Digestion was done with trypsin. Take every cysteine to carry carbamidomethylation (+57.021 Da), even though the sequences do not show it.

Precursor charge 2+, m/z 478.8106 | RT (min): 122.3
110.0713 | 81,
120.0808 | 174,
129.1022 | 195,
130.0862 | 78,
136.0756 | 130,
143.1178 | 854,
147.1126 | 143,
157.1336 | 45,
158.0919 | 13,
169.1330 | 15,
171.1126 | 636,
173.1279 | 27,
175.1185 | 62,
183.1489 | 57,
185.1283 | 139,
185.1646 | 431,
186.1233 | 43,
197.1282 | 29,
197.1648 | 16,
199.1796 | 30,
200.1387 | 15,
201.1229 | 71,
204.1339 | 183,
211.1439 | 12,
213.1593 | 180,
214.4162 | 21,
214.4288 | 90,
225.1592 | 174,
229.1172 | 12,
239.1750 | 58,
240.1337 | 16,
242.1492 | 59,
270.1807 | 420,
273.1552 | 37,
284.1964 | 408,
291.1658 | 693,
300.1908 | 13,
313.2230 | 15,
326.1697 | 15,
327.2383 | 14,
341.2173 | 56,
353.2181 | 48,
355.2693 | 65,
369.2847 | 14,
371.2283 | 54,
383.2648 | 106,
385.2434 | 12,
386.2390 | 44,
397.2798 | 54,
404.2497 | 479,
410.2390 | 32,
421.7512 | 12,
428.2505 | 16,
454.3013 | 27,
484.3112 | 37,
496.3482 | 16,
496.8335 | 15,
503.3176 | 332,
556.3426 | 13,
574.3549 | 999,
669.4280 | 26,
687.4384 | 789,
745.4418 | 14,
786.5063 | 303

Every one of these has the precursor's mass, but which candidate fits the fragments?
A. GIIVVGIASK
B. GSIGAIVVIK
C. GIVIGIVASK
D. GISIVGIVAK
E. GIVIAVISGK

Choice E (GIVIAVISGK).

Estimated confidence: very high, 99%
Interpreted peaks:
y1: 147.1126
y2: 204.1339
y3: 291.1658
y4: 404.2497
y5: 503.3176
y6: 574.3549
y7: 687.4384
y8: 786.5063
b2: 171.1126
b3: 270.1807
b4: 383.2648
b5: 454.3013
y1-H2O: 129.1022
y1-NH3: 130.0862
y2-H2O: 186.1233
y3-H2O: 273.1552
y4-H2O: 386.2390
y6-H2O: 556.3426
y7-H2O: 669.4280
y8-NH3 2+: 385.2434
a2: 143.1178
a4: 355.2693
int. IA-CO: 157.1336
int. IS-CO: 173.1279
int. IA: 185.1283
int. IV-CO: 185.1646
int. IS: 201.1229
int. IV: 213.1593
int. VIA: 284.1964
int. VIS: 300.1908
int. AVIS: 371.2283
int. IVIA: 397.2798